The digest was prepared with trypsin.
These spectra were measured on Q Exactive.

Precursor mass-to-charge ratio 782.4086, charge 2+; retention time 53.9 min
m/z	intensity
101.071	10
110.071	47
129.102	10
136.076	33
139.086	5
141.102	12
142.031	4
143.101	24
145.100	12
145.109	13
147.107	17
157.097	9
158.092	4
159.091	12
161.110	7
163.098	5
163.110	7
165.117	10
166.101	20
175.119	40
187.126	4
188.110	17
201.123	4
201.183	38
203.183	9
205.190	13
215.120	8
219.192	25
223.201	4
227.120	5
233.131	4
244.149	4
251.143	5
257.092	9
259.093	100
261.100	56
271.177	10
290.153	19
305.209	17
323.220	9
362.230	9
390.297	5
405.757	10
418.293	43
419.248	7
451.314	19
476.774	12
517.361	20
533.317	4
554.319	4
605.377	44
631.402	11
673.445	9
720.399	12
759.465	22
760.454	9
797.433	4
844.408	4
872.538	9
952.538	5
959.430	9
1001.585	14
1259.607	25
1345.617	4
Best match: (itraq8)-GGYFDDFGIIR, secure
Mods: an iTRAQ 8-plex tag on the N-terminus
Elemental formula: C66[13C]7H106N17[15N]O20
Theoretical neutral mass: 1562.8036 Da
Bonds covered: 5 of 10
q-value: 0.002
Taxon: Ctenopharyngodon idella
Neutral mass: 1562.803 Da
What each peak is: 136.08 is imm Y | 158.09 is y1-NH3 | 175.12 is y1 | 271.18 is y2-NH3 | 305.21 is tag ion | 362.23 is b1 | 419.25 is b2 | 554.32 is a3 | 605.38 is y5 | 720.40 is y6 | 844.41 is b5 | 959.43 is b6